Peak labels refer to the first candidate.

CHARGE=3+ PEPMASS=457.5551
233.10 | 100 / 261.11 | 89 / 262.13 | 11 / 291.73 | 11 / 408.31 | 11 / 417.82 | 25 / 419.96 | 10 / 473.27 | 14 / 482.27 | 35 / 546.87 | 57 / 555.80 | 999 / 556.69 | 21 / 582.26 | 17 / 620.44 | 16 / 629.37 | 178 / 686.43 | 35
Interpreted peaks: {"417.82": "y8++", "482.27": "y9++", "555.80": "y10++", "629.37": "y11++", "261.11": "b2+", "546.87": "y10-H2O++", "233.10": "a2+"}
Peptide call: LFFENPYNGGGR
P(correct): 0.90
PTMs: none
Precursor error: +1.4 ppm
Matched intensity: 91%
Backbone bonds with an ion: 4 of 11
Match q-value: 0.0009
Species: Homo sapiens
Neutral mass: 1369.643 Da
Order not fixed by the main ion series: N5-R12

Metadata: The sample is from Homo sapiens. Recorded for this sample: strain: 293T; material: cell lysate; extract: streptavidin affinity purification. Protease for the digest: trypsin. Measured on LTQ Orbitrap Velos. The fragment scans are low resolution (about ±0.5 m/z).